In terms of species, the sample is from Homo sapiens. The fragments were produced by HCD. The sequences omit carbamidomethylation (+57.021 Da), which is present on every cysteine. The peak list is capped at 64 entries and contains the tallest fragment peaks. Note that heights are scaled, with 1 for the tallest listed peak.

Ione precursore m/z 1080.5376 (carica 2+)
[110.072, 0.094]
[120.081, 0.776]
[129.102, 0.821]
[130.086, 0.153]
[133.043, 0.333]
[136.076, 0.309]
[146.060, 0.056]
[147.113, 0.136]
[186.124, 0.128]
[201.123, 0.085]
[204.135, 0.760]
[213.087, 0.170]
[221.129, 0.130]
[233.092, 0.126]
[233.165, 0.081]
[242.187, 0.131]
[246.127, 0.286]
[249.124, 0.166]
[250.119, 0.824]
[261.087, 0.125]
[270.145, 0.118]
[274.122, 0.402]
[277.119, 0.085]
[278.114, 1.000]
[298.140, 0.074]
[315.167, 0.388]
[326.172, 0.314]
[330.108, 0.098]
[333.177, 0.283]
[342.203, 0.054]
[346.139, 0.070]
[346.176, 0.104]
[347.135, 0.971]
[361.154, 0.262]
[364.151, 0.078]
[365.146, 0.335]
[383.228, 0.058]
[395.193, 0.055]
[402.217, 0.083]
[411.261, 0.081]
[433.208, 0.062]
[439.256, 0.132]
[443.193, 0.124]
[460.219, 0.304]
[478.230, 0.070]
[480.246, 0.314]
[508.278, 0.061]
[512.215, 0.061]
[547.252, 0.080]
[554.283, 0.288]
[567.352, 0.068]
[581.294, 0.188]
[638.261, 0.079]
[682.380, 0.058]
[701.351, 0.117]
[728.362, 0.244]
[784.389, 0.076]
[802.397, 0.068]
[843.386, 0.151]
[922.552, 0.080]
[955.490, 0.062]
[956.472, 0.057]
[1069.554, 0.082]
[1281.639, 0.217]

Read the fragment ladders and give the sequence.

The precursor is at m/z 1080.5376, its charge is 2+, and its neutral mass is 2159.061 Da.

y series | from C-terminus | start H2O + H+ (19.018):
y1 147.113: +128.095 = K
y2 204.135: +57.022 = G
y3 333.177: +129.042 = E
y4 480.246: +147.069 = F
y5 581.294: +101.048 = T
y6 728.362: +147.068 = F
y7 843.386: +115.024 = D
y8 956.472: +113.086 = L/I
y9 1069.554: +113.082 = L/I
y11 1281.639: +212.085 = a gap that may be D + P (this step gives no order)
Last y -> MH+ (whole peptide): 878.43 = an open gap

From a start of one proton (1.007), the b ions read from the N-terminal end:
b2 278.114: +277.107 = a gap that may be N + Y (this step gives no order)
b3 365.146: +87.032 = S
b4 478.230: +113.084 = L/I
b5 638.261: +160.031 = C(+57.02)

b 638.261 plus y 1281.639 differs from the neutral mass plus two protons by 241.18 = a gap that may be K + L/I (this step gives no order)

That gives [277.107 Da]SLC[241.18 Da][212.085 Da]LLDFTFEGK; these steps do not settle the rest. Leu and Ile weigh the same, so both are written L.

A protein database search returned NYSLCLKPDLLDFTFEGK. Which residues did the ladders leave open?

277.107: NY, 277.106 by calculation
241.18: LK, 241.179 by calculation
212.085: PD, 212.080 by calculation
Its calculated mass is 2159.061 Da, and the precursor gives 2159.061.

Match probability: 0.99
Fragment matches: 120.081 immonium F; 129.102 y1-H2O; 130.086 y1-NH3; 133.043 immonium C(cam); 136.076 immonium Y; 147.113 y1; 186.124 y2-H2O; 201.123 int SL; 204.135 y2; 213.087 int PD; 221.129 int FT-CO; 242.187 int LK; 246.127 int LC-CO; 249.124 int FT; 250.119 a2; 261.087 b2-NH3; 274.122 int LC; 277.119 int FE; 278.114 b2; 315.167 y3-H2O; 326.172 int PDL; 333.177 y3; 342.203 int DLL; 346.139 int DFT-H2O; 347.135 b3-H2O; 361.154 int SLC; 364.151 int DFT; 365.146 b3; 402.217 int CLK; 439.256 int PDLL; 460.219 b4-H2O; 478.230 b4; 480.246 y4; 554.283 int PDLLD; 581.294 y5; 638.261 b5; 701.351 int PDLLDF; 728.362 y6; 843.386 y7; 956.472 y8; 1069.554 y9; 1281.639 y11